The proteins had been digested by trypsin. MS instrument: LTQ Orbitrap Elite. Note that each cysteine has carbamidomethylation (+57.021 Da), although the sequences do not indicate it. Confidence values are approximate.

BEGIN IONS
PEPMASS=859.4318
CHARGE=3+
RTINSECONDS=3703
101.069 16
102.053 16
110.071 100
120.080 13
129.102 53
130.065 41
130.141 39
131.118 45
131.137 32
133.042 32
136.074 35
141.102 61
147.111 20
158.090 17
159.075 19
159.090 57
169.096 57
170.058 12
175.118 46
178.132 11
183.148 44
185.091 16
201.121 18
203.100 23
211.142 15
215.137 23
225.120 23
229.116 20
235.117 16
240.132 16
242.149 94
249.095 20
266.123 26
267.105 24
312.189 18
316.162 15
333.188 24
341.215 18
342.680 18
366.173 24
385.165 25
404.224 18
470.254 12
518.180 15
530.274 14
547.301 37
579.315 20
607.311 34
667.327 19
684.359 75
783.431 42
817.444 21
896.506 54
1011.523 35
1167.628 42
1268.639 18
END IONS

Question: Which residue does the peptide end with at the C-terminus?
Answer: It is arginine (R).

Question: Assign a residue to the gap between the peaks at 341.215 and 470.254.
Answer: The peaks are 129.039 apart, matching glutamate (E) with residue mass 129.043.

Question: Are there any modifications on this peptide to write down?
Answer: No modifications to list.

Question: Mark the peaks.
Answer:
Imm-Q 101.07
Imm-E 102.05
Imm-H 110.07
Imm-C(cam) 133.04
y1-NH3 158.09
TG internal 159.08
y1 175.12
PI-CO internal 183.15
TT-H2O internal 185.09
VE-CO internal 201.12
TT internal 203.10
PI internal 211.14
IT internal 215.14
b2-NH3 225.12
VE internal 229.12
HP internal 235.12
b2 242.15
EH-H2O internal 249.10
HQ internal 266.12
EH internal 267.11
PIT internal 312.19
b3 341.22
y5++ 342.68
VEH internal 366.17
b4 470.25
y4-NH3 530.27
y4 547.30
b5 607.31
y5-NH3 667.33
y5 684.36
y6 783.43
b7 817.44
y7 896.51
y8 1011.52
y10 1167.63

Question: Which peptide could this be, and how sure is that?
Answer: LQVEHPITECTTGVDIVHQMLR (prob. 99%)